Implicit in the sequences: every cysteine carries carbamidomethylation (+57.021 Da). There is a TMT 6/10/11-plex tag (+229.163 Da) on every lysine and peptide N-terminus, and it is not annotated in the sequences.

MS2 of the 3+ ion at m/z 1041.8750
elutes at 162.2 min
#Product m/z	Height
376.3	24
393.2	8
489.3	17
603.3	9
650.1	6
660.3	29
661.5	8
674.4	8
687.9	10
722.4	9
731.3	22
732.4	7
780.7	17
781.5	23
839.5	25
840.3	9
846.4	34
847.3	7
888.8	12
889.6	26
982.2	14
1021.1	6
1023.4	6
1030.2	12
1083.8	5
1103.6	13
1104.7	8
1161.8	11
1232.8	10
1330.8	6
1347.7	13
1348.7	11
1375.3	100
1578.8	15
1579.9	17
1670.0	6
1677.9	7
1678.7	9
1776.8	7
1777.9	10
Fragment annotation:
y1 376.3
y2 489.3
y3 603.3
y4 660.3
y5 731.3
y6 846.4
y9 1161.8
y10 1347.7
y10²⁺ 674.4
b1 393.2
b3 650.1
b8 1103.6
b13 1578.8
b14 1677.9
b14²⁺ 839.5
b15 1776.8
b15²⁺ 888.8
b16²⁺ 982.2
b21²⁺ 1232.8
y10-NH3 1330.8
b13-H2O²⁺ 780.7
y4 M+1 661.5
y5 M+1 732.4
y6 M+1 847.3
b8 M+1 1104.7
y10 M+1 1348.7
b13 M+1 1579.9
b15 M+1 1777.9
Best candidate: YPCPGDALSTTSVVVWDSLDAGNLK (99%)
Molecular formula: C133[13C]8H221N31[15N]2O44S | Monoisotopic mass: 3122.6000 Da | Precursor mass error: +1.0 ppm | Intensity explained: 63% | Backbone bonds with an ion: 13 of 24

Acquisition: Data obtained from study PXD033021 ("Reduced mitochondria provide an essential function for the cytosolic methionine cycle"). The sample originates from Paratrimastix pyriformis. Sample conditions: material: cells; tmt channels: differential centrifugation subcellular fractions (LOPIT). Proteins were cut into peptides with trypsin. Note that the data were acquired on Orbitrap Fusion with CID fragmentation. Expect fragment mass errors of up to 0.5 m/z.